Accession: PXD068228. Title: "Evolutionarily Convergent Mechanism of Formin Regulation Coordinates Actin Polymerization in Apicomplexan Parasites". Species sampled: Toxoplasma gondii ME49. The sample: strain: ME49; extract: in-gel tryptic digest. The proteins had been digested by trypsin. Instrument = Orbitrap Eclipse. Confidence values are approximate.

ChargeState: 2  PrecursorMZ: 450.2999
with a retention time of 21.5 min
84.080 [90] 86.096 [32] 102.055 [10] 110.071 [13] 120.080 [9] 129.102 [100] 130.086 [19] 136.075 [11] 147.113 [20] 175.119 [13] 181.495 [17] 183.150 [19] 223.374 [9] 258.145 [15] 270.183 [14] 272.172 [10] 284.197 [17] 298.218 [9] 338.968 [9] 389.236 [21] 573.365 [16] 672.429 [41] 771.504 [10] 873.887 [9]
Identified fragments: y1 +K at 147.113, y3 +LE at 389.236, y5 +AI at 573.365, y6 +V at 672.429, y7 +V at 771.504, y1-H2O at 129.102, y1-NH3 at 130.086, y2-H2O at 258.145, internal VVA at 270.183, internal VAI at 284.197, immonium K-NH3 at 84.080, immonium L/I at 86.096, immonium E at 102.055
Rank 1: KVVAILEK
Posterior probability: 99%
Mods: none | Molecular formula: C42H78N10O11 | Monoisotopic mass: 898.5852 Da | Backbone bonds with an ion: 5 of 7 | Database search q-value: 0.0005 | Source protein: Nucleosome assembly protein (Nap) protein (TGME49_256060, S8GBJ8) | Protein positions: 518-525 | Taxon: Toxoplasma gondii | Observed mass: 898.585 Da | Stretches of unproven order: A4-I5, L6-E7